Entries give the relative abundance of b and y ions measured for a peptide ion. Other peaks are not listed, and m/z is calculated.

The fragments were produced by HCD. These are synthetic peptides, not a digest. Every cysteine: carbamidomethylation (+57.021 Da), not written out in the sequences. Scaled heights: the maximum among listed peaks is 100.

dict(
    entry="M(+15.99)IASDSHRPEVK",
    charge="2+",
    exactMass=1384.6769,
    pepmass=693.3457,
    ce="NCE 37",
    peak_list=[
    (147.113, 11, "y1+"),
    (246.181, 21, "y2+"),
    (261.127, 41, "b2+"),
    (332.164, 36, "b3+"),
    (426.738, 16, "y7++"),
    (472.277, 27, "y4+"),
    (527.767, 16, "y9++"),
    (563.286, 18, "y10++"),
    (570.759, 7, "b10++"),
    (619.828, 11, "y11++"),
    (628.378, 12, "y5+"),
    (765.437, 17, "y6+"),
    (852.469, 55, "y7+"),
    (967.496, 20, "y8+"),
    (1054.528, 63, "y9+"),
    (1125.565, 100, "y10+"),
    (1238.649, 8, "y11+")
]
)

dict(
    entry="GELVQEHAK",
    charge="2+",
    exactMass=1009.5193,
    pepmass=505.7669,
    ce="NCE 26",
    peak_list=[
    (147.113, 8, "y1+"),
    (187.071, 62, "b2+"),
    (218.150, 13, "y2+"),
    (300.155, 76, "b3+"),
    (306.659, 2, "y5++"),
    (355.209, 15, "y3+"),
    (356.193, 13, "y6++"),
    (399.224, 13, "b4+"),
    (412.735, 88, "y7++"),
    (477.256, 6, "y8++"),
    (484.251, 25, "y4+"),
    (527.282, 2, "b5+"),
    (612.310, 100, "y5+"),
    (656.325, 2, "b6+"),
    (711.378, 99, "y6+"),
    (793.384, 6, "b7+"),
    (824.462, 55, "y7+"),
    (864.421, 7, "b8+")
]
)

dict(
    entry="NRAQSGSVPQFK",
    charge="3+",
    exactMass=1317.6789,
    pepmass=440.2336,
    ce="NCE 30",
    peak_list=[
    (147.113, 5, "y1+"),
    (235.627, 2, "b4++"),
    (260.150, 18, "y4++"),
    (271.151, 6, "b2+"),
    (279.143, 3, "b5++"),
    (294.181, 18, "y2+"),
    (307.654, 1, "b6++"),
    (309.684, 1, "y5++"),
    (351.170, 3, "b7++"),
    (422.240, 5, "y3+"),
    (470.247, 16, "b4+"),
    (519.293, 100, "y4+"),
    (557.279, 5, "b5+"),
    (614.300, 11, "b6+"),
    (618.361, 5, "y5+"),
    (701.333, 29, "b7+"),
    (705.393, 7, "y6+"),
    (762.414, 5, "y7+"),
    (800.401, 3, "b8+"),
    (849.446, 3, "y8+")
]
)

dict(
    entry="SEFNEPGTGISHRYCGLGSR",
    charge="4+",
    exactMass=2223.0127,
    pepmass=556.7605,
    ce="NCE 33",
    peak_list=[
    (175.119, 6, "y1+"),
    (217.082, 26, "b2+"),
    (319.172, 1, "y3+"),
    (364.150, 2, "b3+"),
    (369.182, 1, "y9+++"),
    (398.193, 2, "y10+++"),
    (454.895, 1, "y12+++"),
    (484.740, 5, "y8++"),
    (507.584, 3, "y14+++"),
    (539.935, 42, "y15+++"),
    (553.270, 9, "y9++"),
    (596.786, 30, "y10++"),
    (607.236, 1, "b5+"),
    (649.309, 3, "y6+"),
    (653.328, 8, "y11++"),
    (681.838, 32, "y12++"),
    (732.362, 12, "y13++"),
    (760.873, 38, "y14++"),
    (809.399, 100, "y15++"),
    (812.372, 4, "y7+"),
    (873.921, 9, "y16++"),
    (930.942, 5, "y17++")
]
)